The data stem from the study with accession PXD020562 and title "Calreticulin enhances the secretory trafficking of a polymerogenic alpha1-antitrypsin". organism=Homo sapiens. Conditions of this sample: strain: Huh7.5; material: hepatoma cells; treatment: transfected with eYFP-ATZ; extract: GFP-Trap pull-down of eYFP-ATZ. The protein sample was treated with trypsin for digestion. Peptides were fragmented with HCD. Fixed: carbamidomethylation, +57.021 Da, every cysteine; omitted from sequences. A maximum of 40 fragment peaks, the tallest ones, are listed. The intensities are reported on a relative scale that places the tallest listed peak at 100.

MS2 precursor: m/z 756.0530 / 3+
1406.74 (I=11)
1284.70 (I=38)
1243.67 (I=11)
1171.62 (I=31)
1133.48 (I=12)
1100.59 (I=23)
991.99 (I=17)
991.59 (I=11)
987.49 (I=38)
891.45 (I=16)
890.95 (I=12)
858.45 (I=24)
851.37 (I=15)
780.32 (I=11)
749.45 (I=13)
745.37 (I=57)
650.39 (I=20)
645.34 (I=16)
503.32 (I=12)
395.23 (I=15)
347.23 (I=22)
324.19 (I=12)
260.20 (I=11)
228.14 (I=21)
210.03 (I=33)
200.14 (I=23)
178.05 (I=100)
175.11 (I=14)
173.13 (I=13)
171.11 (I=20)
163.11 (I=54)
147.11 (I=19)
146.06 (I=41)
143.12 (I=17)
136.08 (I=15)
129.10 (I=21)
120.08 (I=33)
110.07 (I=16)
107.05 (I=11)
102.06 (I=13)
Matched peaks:
102.06 → Imm-E
110.07 → Imm-H
120.08 → Imm-F
129.10 → y1-H2O
136.08 → Imm-Y
143.12 → a2
147.11 → y1
171.11 → b2
260.20 → y2
347.23 → y3
503.32 → y5
650.39 → y6
749.45 → y7
890.95 → y15^2
891.45 → y15^2 M+1
991.59 → y9
991.99 → y17^2
1243.67 → y11
1406.74 → y12
Interpretation: LGLSDM(ox)NLYDHELVFGVSLK
Chance of being right: 99%
Other possibilities: none close
Modifications: oxidation on M6
Molecular formula: C102H160N24O32S
Calculated mass: 2265.1351 Da
Mass error: +0.9 ppm
Bond coverage: 12 of 19
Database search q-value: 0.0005
From protein: Bleomycin hydrolase (BLMH, Q13867)
Position in protein: 336-355